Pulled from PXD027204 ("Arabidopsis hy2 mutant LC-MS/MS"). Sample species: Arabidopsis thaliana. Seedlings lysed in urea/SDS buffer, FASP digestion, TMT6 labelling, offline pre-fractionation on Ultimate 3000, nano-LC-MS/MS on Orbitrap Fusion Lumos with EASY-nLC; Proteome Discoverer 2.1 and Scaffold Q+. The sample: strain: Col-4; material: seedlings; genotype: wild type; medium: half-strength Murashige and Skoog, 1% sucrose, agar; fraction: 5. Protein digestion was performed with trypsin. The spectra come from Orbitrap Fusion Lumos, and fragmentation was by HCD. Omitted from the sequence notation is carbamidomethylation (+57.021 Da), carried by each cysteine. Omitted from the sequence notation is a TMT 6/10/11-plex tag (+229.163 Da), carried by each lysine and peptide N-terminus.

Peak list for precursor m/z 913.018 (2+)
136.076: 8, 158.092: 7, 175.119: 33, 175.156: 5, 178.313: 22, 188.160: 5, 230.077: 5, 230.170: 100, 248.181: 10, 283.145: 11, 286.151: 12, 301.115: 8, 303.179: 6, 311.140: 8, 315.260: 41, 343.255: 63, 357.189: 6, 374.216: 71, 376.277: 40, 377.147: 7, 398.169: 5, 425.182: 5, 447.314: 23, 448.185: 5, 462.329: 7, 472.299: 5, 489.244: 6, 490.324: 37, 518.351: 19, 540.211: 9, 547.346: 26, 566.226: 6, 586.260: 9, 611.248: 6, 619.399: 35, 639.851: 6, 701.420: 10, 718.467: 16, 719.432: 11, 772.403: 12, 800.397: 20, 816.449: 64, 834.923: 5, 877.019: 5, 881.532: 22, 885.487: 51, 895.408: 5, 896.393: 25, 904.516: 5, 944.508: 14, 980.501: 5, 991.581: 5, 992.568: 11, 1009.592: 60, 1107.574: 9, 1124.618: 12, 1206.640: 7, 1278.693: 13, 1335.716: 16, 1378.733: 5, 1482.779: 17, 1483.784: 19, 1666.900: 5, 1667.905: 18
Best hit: IFGPGN(+0.98)QYVTAAK (secure, 99%)
Formula: C79[13C]8H135N17[15N]2O23; Intensity explained: 63%; Neutral mass: 1824.021 Da
Fragment assignments:
ion	m/z
y1	376.277
y2	447.314
y3	518.351
y4	619.399
y5	718.467
y6	881.532
y7	1009.592
y8	1124.618
y10	1278.693
y10++	639.851
y11	1335.716
y12	1482.779
b1	343.255
b2	490.324
b3	547.346
b5	701.420
b6	816.449
b7	944.508
b8	1107.574
b9	1206.640
b11	1378.733
y7-H2O	991.581
y7-NH3	992.568
a1	315.260
a2	462.329
int GN(+0.98)Q	301.115
int PGN(+0.98)Q	398.169
Y immonium	136.076
tag ion	230.170
y12 iso1	1483.784